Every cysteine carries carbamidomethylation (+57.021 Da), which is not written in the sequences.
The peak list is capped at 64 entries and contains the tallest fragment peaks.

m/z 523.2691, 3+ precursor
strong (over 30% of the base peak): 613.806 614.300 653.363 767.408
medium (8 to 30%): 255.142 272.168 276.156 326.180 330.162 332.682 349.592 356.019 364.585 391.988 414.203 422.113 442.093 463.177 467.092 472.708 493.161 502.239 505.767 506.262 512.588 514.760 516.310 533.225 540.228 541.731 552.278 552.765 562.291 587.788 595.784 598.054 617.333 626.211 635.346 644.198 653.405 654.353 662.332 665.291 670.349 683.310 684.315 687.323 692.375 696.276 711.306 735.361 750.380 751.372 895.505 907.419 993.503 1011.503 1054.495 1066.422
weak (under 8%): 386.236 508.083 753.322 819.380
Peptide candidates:
1. VELSEDKNHEVLR (0.99)
Mods: none; Elemental formula: C66H110N20O24; Calculated mass: 1566.8002 Da; Precursor error: -9.4 ppm; Residues whose order the peaks leave open: V1-E2, S4-E5, E10-R13
Peak annotations:
- int ELS, 330.162
- y8^2, 505.767
- y4, 516.310
- y10^2, 613.806
- y5, 653.363
- y11^2, 670.349
- y6-NH3, 750.380
- y6, 767.408
- y7, 895.505
- y8-NH3, 993.503

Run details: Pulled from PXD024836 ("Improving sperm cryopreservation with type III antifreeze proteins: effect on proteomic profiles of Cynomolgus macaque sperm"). The sample: organism: Macaca fascicularis; material: sperm. The peptides come from proteins digested with trypsin. The instrument used was timsTOF Pro.